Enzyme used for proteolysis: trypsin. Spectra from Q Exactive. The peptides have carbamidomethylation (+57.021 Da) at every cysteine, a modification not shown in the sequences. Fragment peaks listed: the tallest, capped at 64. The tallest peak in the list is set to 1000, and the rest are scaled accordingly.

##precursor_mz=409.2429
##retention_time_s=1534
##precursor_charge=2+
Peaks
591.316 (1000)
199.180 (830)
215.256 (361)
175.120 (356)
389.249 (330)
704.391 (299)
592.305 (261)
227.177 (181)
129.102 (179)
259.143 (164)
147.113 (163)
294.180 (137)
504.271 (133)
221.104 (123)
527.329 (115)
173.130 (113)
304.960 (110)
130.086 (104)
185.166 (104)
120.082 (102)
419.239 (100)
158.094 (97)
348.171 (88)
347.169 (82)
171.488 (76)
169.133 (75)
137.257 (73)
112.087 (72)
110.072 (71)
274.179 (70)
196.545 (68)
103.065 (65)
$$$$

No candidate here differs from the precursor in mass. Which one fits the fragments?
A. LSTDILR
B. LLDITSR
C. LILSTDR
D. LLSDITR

Option: D; peptide: LLSDITR. Match counts for b and y ions: 2 for A, 4 for B, 4 for C and 6 for D.

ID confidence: 0.99
Peak annotations: 112.087 is R-NH3 immonium, 158.094 is y1-NH3, 175.120 is y1, 199.180 is a2, 227.177 is b2, 259.143 is y2-NH3, 389.249 is y3, 504.271 is y4, 591.316 is y5, 704.391 is y6